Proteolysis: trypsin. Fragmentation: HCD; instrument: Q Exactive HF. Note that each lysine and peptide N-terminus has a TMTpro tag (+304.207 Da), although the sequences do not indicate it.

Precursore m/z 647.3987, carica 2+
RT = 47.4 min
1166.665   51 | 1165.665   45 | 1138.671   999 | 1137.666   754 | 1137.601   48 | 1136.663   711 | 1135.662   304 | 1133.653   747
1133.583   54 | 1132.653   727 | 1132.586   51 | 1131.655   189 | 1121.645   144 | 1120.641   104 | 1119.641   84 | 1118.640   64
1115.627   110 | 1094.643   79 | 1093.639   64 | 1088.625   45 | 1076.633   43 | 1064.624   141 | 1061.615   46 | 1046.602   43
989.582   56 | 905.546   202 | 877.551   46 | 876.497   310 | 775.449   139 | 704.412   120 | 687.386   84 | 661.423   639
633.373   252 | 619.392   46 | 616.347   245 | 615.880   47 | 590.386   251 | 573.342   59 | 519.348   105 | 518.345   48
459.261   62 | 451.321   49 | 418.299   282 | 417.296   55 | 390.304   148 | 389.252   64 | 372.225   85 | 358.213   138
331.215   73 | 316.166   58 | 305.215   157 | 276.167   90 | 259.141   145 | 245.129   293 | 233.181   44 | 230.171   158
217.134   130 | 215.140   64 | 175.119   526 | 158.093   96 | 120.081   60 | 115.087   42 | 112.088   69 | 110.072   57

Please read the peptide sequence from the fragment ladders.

For precursor m/z 647.3987 and charge 2+: neutral mass 1292.783 Da.

The y-ion series, read from the C-terminus, with a start of 19.018 (water plus a proton):
y1 175.119: +156.101 = R
y2 276.167: +101.048 = T
y3 389.252: +113.085 = L/I
y5 633.373: +244.121 = perhaps F + P, or L/I + M (order unknown)
y6 704.412: +71.039 = A
y7 775.449: +71.037 = A
y8 876.497: +101.048 = T
Whole peptide (MH+) minus the last y ion: 417.29 = L/I with the terminal +304.21

b ladder from the N-terminus, baseline proton = 1.007:
b1 418.299: +417.292 = L/I with the terminal +304.21
b2 519.348: +101.049 = T
b3 590.386: +71.038 = A
b4 661.423: +71.037 = A
b6 905.546: +244.123 = perhaps F + P, or L/I + M (order unknown)
Spacing between the final b ion and MH+ minus water: 370.23 = an open gap

Result: LTAA[244.123]LTR, incomplete where a mass is shown. L stands for leucine or isoleucine, which have the same mass.

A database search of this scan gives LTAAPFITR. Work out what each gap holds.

PF weighs 244.121, for the gap of 244.123.
The whole peptide comes to 1292.778 Da, against 1292.783 measured.

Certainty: 99%
Peak labels:
661.423  b4
175.119  y1
876.497  y8
418.299  b1
633.373  y5
590.386  b3
616.347  y5-NH3
905.546  b6
305.215  cleaved tag
390.304  a1
259.141  y2-NH3
775.449  y7
358.213  int PFI
704.412  y6
519.348  b2
158.093  y1-NH3
276.167  y2
372.225  y3-NH3
687.386  y6-NH3
112.088  R-NH3 immonium
389.252  y3
459.261  int PFIT
120.081  F immonium
316.166  int APF
877.551  a6